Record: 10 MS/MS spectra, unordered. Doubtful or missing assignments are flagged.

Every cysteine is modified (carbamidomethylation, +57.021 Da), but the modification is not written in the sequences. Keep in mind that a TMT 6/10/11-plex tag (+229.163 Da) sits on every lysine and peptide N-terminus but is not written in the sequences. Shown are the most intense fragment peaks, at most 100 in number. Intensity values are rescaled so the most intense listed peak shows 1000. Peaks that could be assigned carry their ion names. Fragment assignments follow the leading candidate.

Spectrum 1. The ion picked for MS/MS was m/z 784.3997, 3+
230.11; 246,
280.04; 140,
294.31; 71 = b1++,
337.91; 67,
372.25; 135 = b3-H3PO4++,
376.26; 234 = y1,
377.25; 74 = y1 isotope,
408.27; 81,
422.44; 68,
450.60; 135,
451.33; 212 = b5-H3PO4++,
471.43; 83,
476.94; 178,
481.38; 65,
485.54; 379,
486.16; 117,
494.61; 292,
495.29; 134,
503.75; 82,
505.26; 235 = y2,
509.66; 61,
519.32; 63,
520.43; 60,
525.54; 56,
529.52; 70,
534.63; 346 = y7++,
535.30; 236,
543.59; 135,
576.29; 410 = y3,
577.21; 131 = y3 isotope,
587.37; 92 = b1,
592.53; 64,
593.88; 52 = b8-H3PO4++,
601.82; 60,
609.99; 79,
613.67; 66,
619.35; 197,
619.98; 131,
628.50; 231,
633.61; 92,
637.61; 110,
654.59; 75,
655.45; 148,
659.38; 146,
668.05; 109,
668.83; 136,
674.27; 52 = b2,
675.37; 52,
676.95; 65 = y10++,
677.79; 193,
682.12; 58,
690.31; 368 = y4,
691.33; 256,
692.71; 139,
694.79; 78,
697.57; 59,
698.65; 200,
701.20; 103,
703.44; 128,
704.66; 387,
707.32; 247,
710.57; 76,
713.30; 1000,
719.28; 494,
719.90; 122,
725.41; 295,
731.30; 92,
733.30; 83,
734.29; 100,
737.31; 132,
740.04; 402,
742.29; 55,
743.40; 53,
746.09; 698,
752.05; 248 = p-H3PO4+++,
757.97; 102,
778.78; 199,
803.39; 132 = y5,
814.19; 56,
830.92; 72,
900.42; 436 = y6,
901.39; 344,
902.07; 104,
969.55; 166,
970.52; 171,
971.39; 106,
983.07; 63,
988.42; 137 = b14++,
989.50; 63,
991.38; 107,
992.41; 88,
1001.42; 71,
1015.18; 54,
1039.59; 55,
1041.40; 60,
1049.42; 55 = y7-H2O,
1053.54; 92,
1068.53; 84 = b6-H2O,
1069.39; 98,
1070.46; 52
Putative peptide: KSS(+79.97)TGSPTS(+79.97)PLNAEK
P(correct): 0.70
Competing matches: KS(+79.97)STGSPTS(+79.97)PLNAEK 0.15; KSST(+79.97)GSPTS(+79.97)PLNAEK 0.05
Source protein: Myosin light chain kinase, smooth muscle (MYLK, Q15746); Organism: Homo sapiens

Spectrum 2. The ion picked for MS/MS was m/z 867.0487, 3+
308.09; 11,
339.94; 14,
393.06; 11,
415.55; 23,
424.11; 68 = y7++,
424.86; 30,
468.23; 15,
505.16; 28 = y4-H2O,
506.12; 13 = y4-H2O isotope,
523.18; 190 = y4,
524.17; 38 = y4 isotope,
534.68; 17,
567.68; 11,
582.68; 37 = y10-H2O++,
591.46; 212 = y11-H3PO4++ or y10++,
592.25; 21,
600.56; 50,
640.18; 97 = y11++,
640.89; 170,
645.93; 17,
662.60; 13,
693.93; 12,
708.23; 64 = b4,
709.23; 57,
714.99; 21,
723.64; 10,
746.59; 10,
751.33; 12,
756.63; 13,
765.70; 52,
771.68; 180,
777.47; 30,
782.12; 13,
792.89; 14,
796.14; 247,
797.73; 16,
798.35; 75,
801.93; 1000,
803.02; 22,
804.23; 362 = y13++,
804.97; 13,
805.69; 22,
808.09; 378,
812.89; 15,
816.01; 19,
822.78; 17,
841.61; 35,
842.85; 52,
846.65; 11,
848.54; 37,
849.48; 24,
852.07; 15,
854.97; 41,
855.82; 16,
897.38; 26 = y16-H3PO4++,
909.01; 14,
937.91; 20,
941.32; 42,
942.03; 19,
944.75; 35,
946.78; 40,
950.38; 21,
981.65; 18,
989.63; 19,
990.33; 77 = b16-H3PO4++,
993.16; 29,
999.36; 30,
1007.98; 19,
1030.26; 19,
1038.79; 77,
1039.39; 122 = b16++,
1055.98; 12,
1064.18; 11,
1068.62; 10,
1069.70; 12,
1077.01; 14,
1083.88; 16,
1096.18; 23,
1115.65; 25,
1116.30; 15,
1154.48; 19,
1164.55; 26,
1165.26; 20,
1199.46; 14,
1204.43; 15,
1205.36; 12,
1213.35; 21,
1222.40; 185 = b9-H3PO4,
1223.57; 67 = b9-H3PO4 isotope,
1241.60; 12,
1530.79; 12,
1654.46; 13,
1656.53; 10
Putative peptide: YISDGVECS(+79.97)PPAS(+79.97)PARPNHR
P(correct): 0.99
Formula: C101[13C]4H166N31[15N]O39P2S; Source protein: MARVEL domain-containing protein 2 (MARVELD2, Q8N4S9); Organism: Homo sapiens

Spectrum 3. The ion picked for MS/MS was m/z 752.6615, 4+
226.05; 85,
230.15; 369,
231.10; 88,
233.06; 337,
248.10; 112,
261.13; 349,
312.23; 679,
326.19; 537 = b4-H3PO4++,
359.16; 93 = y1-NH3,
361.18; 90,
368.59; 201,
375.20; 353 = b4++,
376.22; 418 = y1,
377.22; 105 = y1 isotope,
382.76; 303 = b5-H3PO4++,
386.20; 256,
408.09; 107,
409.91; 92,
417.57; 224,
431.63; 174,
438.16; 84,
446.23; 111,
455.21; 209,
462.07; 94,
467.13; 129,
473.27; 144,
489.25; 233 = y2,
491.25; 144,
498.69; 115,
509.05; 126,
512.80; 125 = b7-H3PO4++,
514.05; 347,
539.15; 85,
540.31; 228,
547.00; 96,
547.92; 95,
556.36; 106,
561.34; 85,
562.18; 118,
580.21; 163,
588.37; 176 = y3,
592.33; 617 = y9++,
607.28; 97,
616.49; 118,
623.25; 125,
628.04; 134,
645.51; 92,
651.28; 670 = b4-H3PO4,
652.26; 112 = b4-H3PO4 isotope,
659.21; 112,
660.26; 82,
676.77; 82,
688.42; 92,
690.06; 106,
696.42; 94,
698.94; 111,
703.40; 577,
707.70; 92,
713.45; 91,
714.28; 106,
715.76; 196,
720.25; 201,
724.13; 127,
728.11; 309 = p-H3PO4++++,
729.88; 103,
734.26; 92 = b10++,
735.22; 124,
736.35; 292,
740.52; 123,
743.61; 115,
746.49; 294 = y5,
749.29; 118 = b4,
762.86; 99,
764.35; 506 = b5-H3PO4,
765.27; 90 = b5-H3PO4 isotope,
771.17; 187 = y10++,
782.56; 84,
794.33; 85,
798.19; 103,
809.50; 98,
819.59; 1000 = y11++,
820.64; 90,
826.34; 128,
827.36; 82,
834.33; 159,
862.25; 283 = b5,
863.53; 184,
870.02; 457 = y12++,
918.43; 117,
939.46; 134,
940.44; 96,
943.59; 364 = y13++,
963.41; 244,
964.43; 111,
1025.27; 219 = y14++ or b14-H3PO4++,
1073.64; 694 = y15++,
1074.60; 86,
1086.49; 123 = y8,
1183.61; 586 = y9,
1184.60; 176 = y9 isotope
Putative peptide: SQS(+79.97)HLPYFTPKPPQDSAVIK
P(correct): 0.50
Competing matches: S(+79.97)QSHLPYFTPKPPQDSAVIK 0.50
Source protein: Pleckstrin homology domain-containing family A member 1 (PLEKHA1, Q9HB21); Organism: Homo sapiens

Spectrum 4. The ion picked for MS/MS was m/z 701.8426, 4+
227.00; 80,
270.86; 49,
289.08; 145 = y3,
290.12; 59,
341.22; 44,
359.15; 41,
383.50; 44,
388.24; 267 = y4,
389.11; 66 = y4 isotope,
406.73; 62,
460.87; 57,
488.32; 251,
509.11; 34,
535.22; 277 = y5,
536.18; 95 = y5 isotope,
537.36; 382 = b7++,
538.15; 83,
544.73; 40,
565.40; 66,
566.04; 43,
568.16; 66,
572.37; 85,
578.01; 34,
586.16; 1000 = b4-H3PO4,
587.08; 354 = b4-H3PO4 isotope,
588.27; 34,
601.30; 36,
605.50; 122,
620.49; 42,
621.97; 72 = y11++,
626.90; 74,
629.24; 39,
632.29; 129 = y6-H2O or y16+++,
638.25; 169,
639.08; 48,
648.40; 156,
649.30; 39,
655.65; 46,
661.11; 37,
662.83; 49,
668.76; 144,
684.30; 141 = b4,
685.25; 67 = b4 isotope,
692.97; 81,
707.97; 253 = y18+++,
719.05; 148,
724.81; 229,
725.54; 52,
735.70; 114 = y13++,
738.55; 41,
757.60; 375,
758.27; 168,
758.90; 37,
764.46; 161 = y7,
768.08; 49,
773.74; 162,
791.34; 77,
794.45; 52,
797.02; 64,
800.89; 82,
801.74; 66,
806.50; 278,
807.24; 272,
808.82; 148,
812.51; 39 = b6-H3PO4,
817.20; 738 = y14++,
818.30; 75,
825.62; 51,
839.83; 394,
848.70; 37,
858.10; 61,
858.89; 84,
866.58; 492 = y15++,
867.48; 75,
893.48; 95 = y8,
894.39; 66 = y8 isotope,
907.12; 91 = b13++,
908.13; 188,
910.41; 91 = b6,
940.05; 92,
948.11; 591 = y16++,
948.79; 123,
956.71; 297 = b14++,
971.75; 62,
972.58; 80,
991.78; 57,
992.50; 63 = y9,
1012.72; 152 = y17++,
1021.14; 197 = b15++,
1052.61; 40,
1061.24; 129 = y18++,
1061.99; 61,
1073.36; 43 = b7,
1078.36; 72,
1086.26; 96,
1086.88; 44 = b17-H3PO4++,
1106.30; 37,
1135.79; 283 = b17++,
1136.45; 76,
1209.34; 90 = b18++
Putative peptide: TS(+79.97)SVPEYVYNLHLVENDFVGGR
P(correct): 0.45
Competing matches: TSS(+79.97)VPEYVYNLHLVENDFVGGR 0.45; T(+79.97)SSVPEYVYNLHLVENDFVGGR 0.05
Source protein: Plakophilin-2 (PKP2, Q99959); Organism: Homo sapiens

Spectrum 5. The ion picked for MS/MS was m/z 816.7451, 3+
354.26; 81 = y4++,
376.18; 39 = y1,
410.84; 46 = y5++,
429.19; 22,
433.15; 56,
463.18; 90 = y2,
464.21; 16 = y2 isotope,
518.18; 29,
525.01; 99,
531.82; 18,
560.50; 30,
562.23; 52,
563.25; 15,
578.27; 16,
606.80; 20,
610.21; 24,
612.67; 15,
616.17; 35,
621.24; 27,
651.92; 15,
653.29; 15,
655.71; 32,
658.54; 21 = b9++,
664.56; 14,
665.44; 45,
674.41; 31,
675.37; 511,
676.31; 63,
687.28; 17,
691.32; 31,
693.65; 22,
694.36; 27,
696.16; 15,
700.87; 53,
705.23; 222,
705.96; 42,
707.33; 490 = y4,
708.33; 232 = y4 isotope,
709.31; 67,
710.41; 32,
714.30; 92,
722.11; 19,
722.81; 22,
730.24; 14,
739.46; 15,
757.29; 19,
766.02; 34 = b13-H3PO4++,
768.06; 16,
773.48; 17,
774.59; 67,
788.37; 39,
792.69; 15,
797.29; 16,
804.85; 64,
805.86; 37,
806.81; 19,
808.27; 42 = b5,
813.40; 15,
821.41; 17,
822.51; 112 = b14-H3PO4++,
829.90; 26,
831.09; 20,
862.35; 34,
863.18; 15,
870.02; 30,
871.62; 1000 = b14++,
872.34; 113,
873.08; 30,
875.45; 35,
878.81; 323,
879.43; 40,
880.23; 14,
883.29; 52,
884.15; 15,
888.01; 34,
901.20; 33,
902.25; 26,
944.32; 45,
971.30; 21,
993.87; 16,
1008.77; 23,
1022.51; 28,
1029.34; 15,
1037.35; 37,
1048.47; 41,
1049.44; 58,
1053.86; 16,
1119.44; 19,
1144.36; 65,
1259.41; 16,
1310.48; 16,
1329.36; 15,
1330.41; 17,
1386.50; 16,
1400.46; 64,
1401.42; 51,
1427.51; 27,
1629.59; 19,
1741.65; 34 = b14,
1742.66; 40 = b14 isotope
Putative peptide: LS(+79.97)LGQYDNDAGGQLPFSK
P(correct): 0.99
Formula: C100[13C]8H169N24[15N]2O36P; Source protein: Tensin-3 (TNS3, Q68CZ2); Organism: Homo sapiens

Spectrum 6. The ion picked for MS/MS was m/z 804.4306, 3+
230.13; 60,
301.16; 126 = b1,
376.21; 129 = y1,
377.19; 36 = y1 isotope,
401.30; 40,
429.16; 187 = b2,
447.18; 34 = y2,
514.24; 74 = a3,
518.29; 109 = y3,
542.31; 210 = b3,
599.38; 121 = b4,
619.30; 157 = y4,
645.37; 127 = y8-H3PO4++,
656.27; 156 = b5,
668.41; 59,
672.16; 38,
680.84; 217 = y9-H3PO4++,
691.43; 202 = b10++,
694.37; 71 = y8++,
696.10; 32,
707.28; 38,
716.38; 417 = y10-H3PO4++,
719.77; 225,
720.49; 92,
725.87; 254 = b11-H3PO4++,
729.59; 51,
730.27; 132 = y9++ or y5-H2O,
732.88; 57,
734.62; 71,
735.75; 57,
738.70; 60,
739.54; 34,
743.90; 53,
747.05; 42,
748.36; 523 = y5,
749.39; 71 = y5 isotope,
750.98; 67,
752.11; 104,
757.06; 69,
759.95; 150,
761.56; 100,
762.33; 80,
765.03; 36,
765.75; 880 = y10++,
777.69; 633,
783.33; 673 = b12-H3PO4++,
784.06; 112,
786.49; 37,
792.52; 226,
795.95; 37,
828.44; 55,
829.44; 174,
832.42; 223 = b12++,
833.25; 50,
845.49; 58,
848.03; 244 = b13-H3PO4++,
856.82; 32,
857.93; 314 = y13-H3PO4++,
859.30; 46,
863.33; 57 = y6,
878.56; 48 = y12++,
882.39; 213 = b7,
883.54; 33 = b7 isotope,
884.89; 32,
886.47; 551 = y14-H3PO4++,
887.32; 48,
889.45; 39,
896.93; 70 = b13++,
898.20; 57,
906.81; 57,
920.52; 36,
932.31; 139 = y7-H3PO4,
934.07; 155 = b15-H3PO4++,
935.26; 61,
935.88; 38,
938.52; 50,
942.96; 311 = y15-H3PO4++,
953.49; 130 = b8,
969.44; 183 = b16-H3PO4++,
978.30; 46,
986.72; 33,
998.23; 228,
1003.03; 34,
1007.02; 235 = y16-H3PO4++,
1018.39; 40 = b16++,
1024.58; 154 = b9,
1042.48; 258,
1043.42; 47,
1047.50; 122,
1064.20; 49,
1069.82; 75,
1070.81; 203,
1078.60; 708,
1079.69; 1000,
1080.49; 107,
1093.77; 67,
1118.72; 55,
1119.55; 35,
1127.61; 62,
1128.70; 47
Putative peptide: AQLGGPEAAKS(+79.97)DETAAK
P(correct): 0.99
Formula: C92[13C]12H175N23[15N]3O36P; Source protein: Heat shock protein beta-1 (HSPB1, P04792); Organism: Homo sapiens

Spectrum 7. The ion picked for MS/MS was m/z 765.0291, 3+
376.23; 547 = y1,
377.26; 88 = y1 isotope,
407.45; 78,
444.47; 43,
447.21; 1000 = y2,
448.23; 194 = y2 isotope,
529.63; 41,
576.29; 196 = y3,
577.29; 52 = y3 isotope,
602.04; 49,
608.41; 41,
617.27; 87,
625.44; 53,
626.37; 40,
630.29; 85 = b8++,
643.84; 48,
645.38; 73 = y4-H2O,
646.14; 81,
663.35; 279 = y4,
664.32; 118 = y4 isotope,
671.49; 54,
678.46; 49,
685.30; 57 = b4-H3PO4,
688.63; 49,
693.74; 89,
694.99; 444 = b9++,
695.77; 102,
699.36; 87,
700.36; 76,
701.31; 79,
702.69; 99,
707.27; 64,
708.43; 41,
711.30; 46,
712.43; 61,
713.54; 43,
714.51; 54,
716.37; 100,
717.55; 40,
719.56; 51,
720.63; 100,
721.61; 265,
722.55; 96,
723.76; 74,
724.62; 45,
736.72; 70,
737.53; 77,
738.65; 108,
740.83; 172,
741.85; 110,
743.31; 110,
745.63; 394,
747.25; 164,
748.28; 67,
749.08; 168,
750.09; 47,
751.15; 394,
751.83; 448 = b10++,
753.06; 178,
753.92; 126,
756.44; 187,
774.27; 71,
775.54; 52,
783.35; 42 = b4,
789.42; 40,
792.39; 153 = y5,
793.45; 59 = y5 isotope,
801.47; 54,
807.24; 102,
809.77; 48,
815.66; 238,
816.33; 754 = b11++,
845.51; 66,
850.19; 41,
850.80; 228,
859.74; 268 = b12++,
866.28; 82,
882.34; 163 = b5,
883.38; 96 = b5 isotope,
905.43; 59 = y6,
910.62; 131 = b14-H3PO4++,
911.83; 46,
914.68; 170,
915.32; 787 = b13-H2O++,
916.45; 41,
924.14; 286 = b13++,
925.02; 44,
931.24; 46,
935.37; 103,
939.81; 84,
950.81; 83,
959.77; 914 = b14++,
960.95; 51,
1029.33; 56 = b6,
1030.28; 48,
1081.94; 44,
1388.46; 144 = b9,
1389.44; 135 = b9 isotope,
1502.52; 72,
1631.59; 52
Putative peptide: CLS(+79.97)LVM(+15.99)DDEIESEAK
P(correct): 0.99
Formula: C87[13C]8H160N19[15N]2O37PS2; Source protein: Nexilin (NEXN, Q0ZGT2); Organism: Homo sapiens

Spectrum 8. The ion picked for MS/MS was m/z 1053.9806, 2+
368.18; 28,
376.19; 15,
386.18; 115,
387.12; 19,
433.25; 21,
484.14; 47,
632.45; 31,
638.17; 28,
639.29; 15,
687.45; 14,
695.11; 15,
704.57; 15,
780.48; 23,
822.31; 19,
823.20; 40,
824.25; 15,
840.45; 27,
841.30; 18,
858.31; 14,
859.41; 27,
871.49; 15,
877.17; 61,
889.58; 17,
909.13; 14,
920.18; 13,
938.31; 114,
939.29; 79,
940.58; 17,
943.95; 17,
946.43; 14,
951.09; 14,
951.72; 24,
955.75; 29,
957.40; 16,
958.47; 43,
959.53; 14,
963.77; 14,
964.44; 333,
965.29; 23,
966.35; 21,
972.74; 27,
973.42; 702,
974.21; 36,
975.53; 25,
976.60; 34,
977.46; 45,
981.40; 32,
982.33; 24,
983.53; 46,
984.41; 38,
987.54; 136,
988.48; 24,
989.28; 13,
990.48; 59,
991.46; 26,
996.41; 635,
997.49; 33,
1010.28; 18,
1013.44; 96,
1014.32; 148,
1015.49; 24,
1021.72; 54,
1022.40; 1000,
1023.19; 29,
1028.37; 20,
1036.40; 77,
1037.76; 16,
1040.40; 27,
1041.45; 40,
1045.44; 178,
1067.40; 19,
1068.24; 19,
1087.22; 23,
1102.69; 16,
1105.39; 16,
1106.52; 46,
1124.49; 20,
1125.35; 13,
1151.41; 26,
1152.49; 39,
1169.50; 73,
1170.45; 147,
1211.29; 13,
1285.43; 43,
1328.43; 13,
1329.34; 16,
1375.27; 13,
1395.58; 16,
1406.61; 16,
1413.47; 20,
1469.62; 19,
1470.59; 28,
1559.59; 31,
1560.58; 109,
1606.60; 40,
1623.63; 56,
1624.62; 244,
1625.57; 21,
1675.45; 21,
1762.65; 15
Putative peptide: no reliable match

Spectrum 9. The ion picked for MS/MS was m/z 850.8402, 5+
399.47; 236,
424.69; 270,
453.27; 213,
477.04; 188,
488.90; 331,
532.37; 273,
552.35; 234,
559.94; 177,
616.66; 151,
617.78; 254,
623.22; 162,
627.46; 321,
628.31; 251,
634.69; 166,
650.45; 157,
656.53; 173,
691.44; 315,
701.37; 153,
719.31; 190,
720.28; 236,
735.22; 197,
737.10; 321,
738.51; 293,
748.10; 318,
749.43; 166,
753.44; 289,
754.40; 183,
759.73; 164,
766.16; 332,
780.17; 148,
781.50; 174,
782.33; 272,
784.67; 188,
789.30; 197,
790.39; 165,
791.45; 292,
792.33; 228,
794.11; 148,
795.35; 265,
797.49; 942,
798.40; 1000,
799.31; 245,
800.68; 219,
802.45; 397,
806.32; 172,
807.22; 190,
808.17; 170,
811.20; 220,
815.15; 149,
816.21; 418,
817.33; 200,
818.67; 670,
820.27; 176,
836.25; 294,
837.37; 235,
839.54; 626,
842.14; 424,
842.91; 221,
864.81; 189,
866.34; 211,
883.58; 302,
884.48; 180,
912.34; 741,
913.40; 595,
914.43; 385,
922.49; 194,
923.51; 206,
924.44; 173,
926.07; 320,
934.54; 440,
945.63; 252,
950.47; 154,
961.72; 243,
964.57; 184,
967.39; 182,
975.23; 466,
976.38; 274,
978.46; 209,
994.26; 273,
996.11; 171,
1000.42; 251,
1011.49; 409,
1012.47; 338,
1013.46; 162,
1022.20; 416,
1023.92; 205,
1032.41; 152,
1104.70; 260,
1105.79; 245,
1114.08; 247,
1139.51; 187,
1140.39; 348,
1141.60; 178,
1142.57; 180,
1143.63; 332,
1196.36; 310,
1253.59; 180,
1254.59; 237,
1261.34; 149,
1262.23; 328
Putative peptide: not identified

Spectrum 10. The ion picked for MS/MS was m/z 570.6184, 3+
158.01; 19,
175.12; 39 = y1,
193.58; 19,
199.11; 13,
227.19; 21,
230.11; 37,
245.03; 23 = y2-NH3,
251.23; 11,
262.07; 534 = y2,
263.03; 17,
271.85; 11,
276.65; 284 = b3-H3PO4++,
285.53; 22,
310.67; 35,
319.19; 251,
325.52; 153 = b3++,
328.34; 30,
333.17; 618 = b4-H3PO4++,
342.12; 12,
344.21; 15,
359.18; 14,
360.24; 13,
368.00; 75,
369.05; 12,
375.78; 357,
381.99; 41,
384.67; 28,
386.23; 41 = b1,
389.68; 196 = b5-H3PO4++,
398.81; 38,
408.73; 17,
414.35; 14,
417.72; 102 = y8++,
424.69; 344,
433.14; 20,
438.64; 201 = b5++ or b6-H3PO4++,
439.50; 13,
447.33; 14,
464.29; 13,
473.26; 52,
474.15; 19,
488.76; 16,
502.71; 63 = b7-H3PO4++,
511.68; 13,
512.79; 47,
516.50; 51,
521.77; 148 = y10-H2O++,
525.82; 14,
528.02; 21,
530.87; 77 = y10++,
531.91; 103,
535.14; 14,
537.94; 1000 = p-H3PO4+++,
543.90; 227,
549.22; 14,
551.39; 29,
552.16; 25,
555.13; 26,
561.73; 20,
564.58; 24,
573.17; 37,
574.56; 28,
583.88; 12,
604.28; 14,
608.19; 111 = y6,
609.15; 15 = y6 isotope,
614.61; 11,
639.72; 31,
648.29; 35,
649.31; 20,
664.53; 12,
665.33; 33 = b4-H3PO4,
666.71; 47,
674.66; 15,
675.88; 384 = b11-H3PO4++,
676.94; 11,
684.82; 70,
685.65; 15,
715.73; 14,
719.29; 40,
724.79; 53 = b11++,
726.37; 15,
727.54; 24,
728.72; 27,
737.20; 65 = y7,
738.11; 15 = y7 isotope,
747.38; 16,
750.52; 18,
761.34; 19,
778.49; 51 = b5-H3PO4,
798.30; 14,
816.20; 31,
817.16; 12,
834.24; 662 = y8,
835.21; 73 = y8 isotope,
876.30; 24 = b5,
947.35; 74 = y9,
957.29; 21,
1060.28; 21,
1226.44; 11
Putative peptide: RPS(+79.97)ILPEGSSDSR
P(correct): 0.99
Formula: C65[13C]4H118N20[15N]O27P; Source protein: Rho guanine nucleotide exchange factor 5 (ARHGEF5, Q12774); Organism: Homo sapiens

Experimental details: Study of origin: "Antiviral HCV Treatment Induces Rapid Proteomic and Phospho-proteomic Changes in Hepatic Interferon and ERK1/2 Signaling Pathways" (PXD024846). The sample material stems from Homo sapiens. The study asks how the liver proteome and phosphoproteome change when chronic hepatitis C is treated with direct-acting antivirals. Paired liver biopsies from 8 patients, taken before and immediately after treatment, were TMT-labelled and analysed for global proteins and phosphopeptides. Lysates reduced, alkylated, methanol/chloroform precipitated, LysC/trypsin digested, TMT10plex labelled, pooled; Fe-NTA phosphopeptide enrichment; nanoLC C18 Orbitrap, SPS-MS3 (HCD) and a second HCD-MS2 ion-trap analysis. Mass spectrometer used: Orbitrap Fusion. MS2 resolution: low (0.5 m/z tolerance).